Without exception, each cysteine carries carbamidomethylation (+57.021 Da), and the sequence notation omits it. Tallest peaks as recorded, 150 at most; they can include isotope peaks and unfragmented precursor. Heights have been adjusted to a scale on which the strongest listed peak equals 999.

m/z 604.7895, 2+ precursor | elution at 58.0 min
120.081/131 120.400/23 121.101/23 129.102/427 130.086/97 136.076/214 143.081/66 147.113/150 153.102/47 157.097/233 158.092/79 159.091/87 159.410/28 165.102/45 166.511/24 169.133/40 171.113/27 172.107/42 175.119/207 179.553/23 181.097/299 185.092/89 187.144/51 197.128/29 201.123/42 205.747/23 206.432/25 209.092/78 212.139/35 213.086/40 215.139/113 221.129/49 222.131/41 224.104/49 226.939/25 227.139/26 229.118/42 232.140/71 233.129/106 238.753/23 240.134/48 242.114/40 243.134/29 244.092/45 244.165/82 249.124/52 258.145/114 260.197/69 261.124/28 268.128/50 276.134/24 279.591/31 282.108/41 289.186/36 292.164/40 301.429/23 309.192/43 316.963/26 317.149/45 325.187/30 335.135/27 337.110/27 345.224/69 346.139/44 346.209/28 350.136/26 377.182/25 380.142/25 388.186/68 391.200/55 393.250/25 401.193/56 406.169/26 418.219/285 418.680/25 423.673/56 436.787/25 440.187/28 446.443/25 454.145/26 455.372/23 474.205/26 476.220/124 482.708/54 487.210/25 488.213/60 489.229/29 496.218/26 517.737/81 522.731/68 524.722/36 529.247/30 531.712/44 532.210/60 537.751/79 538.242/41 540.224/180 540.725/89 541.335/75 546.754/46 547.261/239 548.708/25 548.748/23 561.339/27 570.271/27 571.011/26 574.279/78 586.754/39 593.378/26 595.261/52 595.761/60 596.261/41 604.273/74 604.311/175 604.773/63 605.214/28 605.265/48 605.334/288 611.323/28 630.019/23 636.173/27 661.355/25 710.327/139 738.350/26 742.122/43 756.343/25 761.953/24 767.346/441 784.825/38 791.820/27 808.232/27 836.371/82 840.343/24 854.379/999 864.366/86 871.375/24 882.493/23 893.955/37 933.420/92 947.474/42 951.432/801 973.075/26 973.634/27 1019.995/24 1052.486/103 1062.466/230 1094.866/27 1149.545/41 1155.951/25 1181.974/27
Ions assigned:
- y1, 175.12
- y2, 232.14
- y3, 418.22
- y4, 547.26
- y5, 710.33
- y6, 767.35
- y7, 854.38
- y8, 951.43
- y8^2, 476.22
- y9, 1052.49
- b1, 157.10
- b2, 258.15
- y1-17, 158.09
- y3-17, 401.19
- y4-18, 529.25
- y7-18, 836.37
- y8-18, 933.42
- y9-18^2, 517.74
- b2-18, 240.13
- a1, 129.10
- int PS, 185.09
- int PSG-18, 224.10
- int PSG, 242.11
- int GYE, 350.14
- immonium Y, 136.08
- immonium W, 159.09
Peptide: [+43.0058]-LTPSGYEWGR - confident, 99%
Modifications: carbamylation on the N-terminus | Precursor mass error: +1.9 ppm | Explained intensity: 46% | From protein: Pre-mRNA-processing-splicing factor 8 (PRPF8, Q6P2Q9) | Protein positions: 2230-2239 | Order not fixed by the main ion series: none

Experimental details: Species: Homo sapiens. Recorded for this sample: clinical group: histologically normal; time: adult; material: CD4+ T cells; extract: basic reversed-phase peptide fractionation; method: basic reversed-phase fractionation, LTQ Orbitrap Elite; fraction: 07. Digested with trypsin. Note that fragmentation was by HCD.